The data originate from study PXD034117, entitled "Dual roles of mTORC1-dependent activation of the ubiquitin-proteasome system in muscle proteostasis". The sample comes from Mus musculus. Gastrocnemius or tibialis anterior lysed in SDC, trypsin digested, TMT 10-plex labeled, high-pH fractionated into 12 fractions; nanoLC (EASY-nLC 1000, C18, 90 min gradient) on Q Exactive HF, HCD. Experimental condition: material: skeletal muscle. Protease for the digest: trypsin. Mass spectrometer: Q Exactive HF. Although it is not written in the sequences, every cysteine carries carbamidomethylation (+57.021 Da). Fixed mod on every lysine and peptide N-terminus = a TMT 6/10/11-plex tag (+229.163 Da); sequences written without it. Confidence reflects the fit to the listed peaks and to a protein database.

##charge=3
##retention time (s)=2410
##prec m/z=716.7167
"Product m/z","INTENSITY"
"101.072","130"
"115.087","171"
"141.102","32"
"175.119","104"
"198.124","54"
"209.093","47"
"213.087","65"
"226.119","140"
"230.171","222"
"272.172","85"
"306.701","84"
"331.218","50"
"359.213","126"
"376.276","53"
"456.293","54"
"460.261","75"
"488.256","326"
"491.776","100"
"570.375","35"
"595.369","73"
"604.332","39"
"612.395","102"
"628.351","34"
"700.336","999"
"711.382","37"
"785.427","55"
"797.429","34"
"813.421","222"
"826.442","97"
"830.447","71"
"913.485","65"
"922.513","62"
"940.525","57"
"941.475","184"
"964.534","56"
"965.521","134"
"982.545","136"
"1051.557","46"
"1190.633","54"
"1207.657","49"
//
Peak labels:
* 175.119 = y1 +R
* 272.172 = y2 +P
* 612.395 = y5 +ALR
* 306.701 = y5^2
* 982.545 = y9
* 491.776 = y9^2
* 1207.657 = y11 +PQ
* 604.332 = y11^2
* 359.213 = b1 +E
* 488.256 = b2 +E
* 700.336 = b4 +PD
* 813.421 = b5 +L
* 941.475 = b6 +Q
* 595.369 = y5-NH3
* 797.429 = y7-NH3
* 964.534 = y9-H2O
* 965.521 = y9-NH3
* 1190.633 = y11-NH3
* 331.218 = a1
* 460.261 = a2
* 785.427 = a5
* 913.485 = a6
* 198.124 = int QP-CO
* 213.087 = int PD
* 226.119 = int QP
* 101.072 = imm. Q
* 230.171 = tag ion
Best candidate: EEPDLQPQPASDALRPR
Certainty: almost certain
Also possible: nothing close
Chemical formula: C89[13C]4H151N26[15N]O31; Precursor error: +5.1 ppm; Matched intensity: 83%; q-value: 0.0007; Protein: Striated muscle-specific serine/threonine-protein kinase (Speg, Q62407); Taxon: Mus musculus; Measured neutral mass: 2147.128 Da; Residues the ladder does not order: P3-D4, P7-Q8, P9-D12, A13-R15